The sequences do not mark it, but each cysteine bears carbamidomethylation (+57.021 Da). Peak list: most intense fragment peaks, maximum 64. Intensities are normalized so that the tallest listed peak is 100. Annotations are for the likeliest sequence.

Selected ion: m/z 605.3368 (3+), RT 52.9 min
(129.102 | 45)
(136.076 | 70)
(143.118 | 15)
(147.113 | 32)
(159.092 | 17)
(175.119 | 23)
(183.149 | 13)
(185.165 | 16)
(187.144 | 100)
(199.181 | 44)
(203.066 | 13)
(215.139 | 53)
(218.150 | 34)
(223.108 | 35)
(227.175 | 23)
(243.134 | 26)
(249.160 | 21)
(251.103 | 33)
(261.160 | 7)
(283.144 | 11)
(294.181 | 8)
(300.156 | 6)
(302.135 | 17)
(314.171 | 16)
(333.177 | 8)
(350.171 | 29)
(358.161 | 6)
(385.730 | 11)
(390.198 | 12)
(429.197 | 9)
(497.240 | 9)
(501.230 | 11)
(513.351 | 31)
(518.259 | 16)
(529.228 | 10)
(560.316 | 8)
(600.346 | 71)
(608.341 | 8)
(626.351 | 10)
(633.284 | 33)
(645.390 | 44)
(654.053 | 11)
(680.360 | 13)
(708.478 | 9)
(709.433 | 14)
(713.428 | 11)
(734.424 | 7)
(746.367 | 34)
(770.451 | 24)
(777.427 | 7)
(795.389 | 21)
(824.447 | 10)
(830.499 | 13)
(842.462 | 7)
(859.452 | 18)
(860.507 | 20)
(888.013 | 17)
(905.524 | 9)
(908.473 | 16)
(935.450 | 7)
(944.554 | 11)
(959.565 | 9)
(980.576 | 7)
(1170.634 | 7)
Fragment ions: 147.113: y1 +K; 218.150: y2 +A; 333.177: y3 +N[+0.9840]; 390.198: y4 +G; 518.259: y5 +Q; 633.284: y6 +D; 746.367: y7 +L; 859.452: y8 +I; 1170.634: y11 +PTL; 227.175: b2 +IL; 842.462: b8; 129.102: y1-H2O; 501.230: y5-NH3; 626.351: b6-H2O; 824.447: b8-H2O; 199.181: a2; 300.156: int(TTP)
Hits: {"ILSQTTPTLILDQGN[+0.9840]AK": "99%"}
Modifications: deamidation on N15
Calculated monoisotopic mass: 1812.9833 Da
Error: +2.9 ppm
Matched intensity: 27%
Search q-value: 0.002
Order not shown by the fragments: S3-T6, P7-T8

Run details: The sample comes from Capra hircus. The sample: material: rumen fluid. Proteins were subjected to digestion with trypsin. For these measurements the instrument was Q Exactive HF.